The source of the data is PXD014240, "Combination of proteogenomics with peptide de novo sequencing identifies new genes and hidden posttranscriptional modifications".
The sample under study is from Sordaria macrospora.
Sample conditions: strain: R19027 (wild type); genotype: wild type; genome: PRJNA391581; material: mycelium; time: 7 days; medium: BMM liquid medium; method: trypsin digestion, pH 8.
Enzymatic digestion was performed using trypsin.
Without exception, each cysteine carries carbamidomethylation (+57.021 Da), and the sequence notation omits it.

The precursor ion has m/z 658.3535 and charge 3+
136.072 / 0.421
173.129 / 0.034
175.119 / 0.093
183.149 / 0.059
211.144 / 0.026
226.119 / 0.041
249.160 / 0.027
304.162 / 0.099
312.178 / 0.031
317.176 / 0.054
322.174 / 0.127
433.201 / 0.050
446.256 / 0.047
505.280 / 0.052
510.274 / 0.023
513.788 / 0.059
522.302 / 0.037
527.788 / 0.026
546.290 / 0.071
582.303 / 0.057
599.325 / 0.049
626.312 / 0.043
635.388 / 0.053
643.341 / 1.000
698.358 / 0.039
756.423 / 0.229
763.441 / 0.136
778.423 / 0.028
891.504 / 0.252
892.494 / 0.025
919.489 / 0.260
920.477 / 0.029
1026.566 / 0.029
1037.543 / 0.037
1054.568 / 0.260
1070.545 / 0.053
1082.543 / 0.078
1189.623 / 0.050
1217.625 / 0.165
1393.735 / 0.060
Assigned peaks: y5 643.341, b9 1054.568, y7 919.489, b8 891.504, y6 756.423, b10 1217.625, b7 763.441, y5²⁺ 322.174, y2 304.162, y1 175.119, y8 1082.543, y4 546.290, int. IP-CO 183.149, b6 635.388, y3 433.201, b8²⁺ 446.256, y5-NH3 626.312, b9-NH3 1037.543, b5 522.302, a9 1026.566, int. IP 211.144, b9²⁺ 527.788
Peptide: LTLHGLQQYYIPLEER (confidence 99%)
Chemical formula: C91H141N23O26 | Species: Sordaria macrospora | Neutral mass: 1972.039 Da | Residues whose order the peaks leave open: L1-G5